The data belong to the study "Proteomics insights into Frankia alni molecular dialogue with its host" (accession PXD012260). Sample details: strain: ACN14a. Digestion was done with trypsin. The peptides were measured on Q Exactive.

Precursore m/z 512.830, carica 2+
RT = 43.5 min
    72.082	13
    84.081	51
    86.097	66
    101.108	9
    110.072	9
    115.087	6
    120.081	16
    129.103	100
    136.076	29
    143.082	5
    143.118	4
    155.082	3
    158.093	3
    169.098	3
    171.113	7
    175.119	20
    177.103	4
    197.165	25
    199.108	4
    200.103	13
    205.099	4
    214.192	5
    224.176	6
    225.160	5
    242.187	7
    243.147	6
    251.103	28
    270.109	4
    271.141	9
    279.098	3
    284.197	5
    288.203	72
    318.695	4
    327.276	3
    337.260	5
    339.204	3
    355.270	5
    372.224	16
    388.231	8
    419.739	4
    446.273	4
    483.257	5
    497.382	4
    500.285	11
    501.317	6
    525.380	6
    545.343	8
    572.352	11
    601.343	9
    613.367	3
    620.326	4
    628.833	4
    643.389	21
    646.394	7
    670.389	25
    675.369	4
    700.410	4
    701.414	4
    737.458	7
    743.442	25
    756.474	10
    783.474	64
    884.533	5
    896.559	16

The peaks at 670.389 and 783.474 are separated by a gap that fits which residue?
The distance between the peaks is 113.085, which fits the residue mass of leucine or isoleucine (L/I), 113.084.

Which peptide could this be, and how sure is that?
{"KILGLPDLR": "99%"}

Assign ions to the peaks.
y2 = 288.203, Imm-L/I = 86.097, y7 = 783.474, Imm-K-NH3 = 84.081, y6 = 670.389, y1 = 175.119, y8 = 896.559, y4 = 500.285, a1 = 101.108, b7 = 737.458, b2 = 242.187, internal LG = 171.113, b2-H2O = 224.176, b5 = 525.380, b3-H2O = 337.260, internal ILG = 284.197, b2-NH3 = 225.160, b3 = 355.270, y4-NH3 = 483.257, a2 = 214.192, internal LG-CO = 143.118, a5 = 497.382, y5 = 613.367, a3 = 327.276, y1-NH3 = 158.093

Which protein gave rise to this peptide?
Aspartate-semialdehyde dehydrogenase (asd, Q0RT25), residues 228 to 236.